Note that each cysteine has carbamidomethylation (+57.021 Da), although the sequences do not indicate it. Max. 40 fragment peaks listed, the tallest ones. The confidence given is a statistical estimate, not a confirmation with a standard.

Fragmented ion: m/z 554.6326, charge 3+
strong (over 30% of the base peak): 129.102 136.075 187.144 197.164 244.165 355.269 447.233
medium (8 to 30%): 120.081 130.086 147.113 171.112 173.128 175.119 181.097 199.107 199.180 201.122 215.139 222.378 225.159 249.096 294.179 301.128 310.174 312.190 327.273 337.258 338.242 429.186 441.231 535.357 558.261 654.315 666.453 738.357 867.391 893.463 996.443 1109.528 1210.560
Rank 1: KIIPTLEEYQHYK
Probability correct: 99%
Also possible: n/a
PTMs: none
Molecular formula: C78H120N18O22
Bond coverage: 9 of 12
Precursor neutral mass: 1660.876 Da
Order not fixed by the main ion series: K1-I3, Y9-Q10
Interpreted peaks: [(129.102, "y1-H2O"), (130.086, "y1-NH3"), (136.075, "immonium Y"), (147.113, "y1"), (171.112, "int(PT-CO)"), (181.097, "int(PT-H2O)"), (187.144, "int(TL-CO)"), (199.107, "int(PT)"), (215.139, "int(TL)"), (225.159, "b2-NH3"), (294.179, "int(IPT-H2O)"), (301.128, "int(HY)"), (310.174, "y2"), (312.190, "int(IPT)"), (327.273, "a3"), (337.258, "b3-H2O"), (338.242, "b3-NH3"), (355.269, "b3"), (429.186, "int(YQH)"), (441.231, "int(PTLE)"), (447.233, "y3"), (535.357, "b5-H2O"), (558.261, "y4-NH3"), (654.315, "y10++"), (666.453, "b6"), (738.357, "y5"), (867.391, "y6"), (996.443, "y7"), (1109.528, "y8"), (1210.560, "y9")]

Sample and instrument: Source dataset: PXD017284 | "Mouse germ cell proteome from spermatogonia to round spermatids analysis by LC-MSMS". The sample was prepared from Mus musculus. Sample conditions: material: male germ cells; fraction: fraction 4. Cleavage enzyme: trypsin. MS/MS on Q Exactive HF, fragmentation by HCD.